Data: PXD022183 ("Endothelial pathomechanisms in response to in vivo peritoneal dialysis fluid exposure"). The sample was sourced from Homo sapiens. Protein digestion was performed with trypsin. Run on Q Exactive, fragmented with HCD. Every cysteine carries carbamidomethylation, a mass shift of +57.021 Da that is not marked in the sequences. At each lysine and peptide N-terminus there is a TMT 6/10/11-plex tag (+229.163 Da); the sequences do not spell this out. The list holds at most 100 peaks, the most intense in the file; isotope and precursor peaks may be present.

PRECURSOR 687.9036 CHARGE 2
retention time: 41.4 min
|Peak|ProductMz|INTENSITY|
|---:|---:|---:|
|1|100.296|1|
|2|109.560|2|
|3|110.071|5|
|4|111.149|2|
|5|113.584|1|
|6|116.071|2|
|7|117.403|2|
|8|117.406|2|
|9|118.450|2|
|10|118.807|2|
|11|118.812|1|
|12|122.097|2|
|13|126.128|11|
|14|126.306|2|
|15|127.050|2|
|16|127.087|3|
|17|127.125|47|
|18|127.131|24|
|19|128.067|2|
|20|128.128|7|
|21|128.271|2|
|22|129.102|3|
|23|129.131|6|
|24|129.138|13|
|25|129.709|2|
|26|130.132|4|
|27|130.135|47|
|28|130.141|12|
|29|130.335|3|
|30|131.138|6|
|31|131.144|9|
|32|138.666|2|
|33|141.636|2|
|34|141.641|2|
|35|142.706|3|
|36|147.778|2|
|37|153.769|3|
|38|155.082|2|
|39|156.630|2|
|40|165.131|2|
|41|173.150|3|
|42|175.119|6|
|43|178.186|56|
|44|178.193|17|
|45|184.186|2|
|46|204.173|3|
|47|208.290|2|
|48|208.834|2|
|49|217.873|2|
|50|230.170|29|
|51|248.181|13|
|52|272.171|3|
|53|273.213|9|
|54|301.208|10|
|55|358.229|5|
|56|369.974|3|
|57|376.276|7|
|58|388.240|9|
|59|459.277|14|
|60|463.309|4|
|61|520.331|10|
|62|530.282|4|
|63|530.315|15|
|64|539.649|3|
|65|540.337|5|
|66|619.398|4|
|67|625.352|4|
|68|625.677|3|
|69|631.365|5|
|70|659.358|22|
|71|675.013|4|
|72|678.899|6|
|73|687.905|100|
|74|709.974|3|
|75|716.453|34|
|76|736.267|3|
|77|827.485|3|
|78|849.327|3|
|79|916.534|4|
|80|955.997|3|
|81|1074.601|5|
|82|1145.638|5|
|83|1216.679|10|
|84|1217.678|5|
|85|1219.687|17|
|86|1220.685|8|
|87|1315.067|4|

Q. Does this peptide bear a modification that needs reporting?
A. Modifications to report: none.

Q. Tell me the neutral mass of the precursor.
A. Mass (neutral) 1373.793 Da, computed as (m/z − 1.00728) × 2.

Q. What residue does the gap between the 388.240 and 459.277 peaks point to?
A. The step is 71.037; alanine (A) has residue mass 71.037 and matches it.

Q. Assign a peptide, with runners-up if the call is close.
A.
1) ASAAEPVGSK (prob. 0.99)

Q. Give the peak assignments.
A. 687.91 is precursor^2, 130.14 is reporter ion, 127.13 is reporter ion, 716.45 is y5, 230.17 is tag ion, 127.13 is reporter ion, 659.36 is b5, 530.32 is b4, 459.28 is b3, 129.14 is reporter ion, 130.14 is reporter ion, 126.13 is reporter ion, 520.33 is y3, 301.21 is b1, 388.24 is b2, 131.14 is reporter ion, 273.21 is a1, 376.28 is y1, 128.13 is reporter ion, 678.90 is precursor-H2O^2, 131.14 is reporter ion, 129.13 is reporter ion, 1074.60 is y9, 631.37 is a5, 130.13 is reporter ion, 463.31 is y2, 916.53 is y7, 619.40 is y4, 827.49 is y6-H2O

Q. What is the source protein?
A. D-beta-hydroxybutyrate dehydrogenase, mitochondrial (BDH1, Q02338), residues 47 to 56.

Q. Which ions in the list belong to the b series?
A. b1, b2, b3, b4 and b5.

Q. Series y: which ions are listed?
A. y1, y2, y3, y4, y5, y7 and y9.